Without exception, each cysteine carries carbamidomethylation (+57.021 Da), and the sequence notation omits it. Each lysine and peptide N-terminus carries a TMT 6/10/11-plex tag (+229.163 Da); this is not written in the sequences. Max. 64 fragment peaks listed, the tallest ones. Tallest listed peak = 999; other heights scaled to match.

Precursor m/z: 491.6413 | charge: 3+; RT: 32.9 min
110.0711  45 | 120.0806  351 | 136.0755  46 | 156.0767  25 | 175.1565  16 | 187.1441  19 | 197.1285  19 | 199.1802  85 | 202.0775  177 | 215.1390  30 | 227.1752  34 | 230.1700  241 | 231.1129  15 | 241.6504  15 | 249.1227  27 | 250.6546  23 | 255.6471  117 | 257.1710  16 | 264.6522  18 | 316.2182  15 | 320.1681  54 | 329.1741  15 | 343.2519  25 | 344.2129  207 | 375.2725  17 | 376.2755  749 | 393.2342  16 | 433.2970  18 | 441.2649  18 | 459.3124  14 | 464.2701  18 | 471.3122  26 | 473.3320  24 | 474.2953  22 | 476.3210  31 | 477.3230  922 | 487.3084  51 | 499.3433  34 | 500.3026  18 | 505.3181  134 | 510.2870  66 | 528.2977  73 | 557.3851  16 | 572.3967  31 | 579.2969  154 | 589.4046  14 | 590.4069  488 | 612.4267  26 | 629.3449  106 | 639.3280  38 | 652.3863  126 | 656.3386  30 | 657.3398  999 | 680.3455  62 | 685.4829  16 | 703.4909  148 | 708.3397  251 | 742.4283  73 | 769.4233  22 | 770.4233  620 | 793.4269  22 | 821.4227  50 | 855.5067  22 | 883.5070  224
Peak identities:
- y(1) +K, 376.28
- y(2) +T, 477.32
- y(3) +I, 590.41
- y(4) +L, 703.49
- b(1) +N, 344.21
- b(2) +P, 441.26
- b(3) +S, 528.30
- b(4) +E, 657.34
- b(5) +I, 770.42
- b(6) +L, 883.51
- y(2)-H2O, 459.31
- y(3)-H2O, 572.40
- y(4)-H2O, 685.48
- b(3)-H2O, 510.29
- b(4)-H2O, 639.33
- a(1), 316.22
- a(3), 500.30
- a(4), 629.34
- a(5), 742.43
- int. IT-CO, 187.14
- int. IT-H2O, 197.13
- int. IL-CO, 199.18
- int. IT, 215.14
- int. IL, 227.18
- whole tag, 230.17
Rank 1: NPSEILITK
ID confidence: confident
Modified residues: only the fixed ones | Theoretical neutral mass: 1471.9016 Da | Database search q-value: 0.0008 | Observed mass: 1471.902 Da

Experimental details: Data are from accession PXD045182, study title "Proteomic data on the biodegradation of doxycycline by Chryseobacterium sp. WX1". This one is from Chryseobacterium sp. P567. The protease here was trypsin. Instrument and fragmentation method: Orbitrap Exploris 480, HCD.